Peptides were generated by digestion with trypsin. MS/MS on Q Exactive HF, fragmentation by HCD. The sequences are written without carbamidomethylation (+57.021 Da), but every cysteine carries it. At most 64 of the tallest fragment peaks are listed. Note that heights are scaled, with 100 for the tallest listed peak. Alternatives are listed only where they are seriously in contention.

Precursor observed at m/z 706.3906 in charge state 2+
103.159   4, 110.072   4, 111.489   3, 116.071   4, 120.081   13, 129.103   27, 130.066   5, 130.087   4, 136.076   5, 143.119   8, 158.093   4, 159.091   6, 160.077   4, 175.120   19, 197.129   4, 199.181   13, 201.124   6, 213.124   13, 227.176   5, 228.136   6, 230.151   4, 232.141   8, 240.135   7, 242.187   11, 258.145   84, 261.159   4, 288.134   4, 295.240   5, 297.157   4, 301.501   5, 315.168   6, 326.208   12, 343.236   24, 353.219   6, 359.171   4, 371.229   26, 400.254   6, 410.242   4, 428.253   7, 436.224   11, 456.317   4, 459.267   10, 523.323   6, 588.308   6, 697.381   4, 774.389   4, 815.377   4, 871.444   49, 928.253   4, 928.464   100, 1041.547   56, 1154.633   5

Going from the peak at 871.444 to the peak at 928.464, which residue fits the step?
A difference of 57.020 is observed; it matches glycine (G), residue mass 57.021.

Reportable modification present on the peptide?
The answer is no.

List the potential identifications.
SGLILGPWENIGR (prob. 99%)

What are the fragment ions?
y1-NH3 158.093, imm. W 159.091, y1 175.120, LI-CO internal 199.181, LI internal 227.176, NI internal 228.136, a3 230.151, y2 232.141, b3-H2O 240.135, b3 258.145, a4 343.236, b4-H2O 353.219, b4 371.229, y7 2+ 436.224, y4 459.267, b6-H2O 523.323, y5 588.308, prec-H2O 2+ 697.381, y6 774.389, y7 871.444, y8 928.464, y9 1041.547, y10 1154.633

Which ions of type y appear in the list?
y1, y2, y4, y5, y6, y7, y8, y9 and y10.

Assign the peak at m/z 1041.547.
The peak at m/z 1041.547 is assigned to y9, which represents the last 9 residues (LGPWENIGR), charge 1+.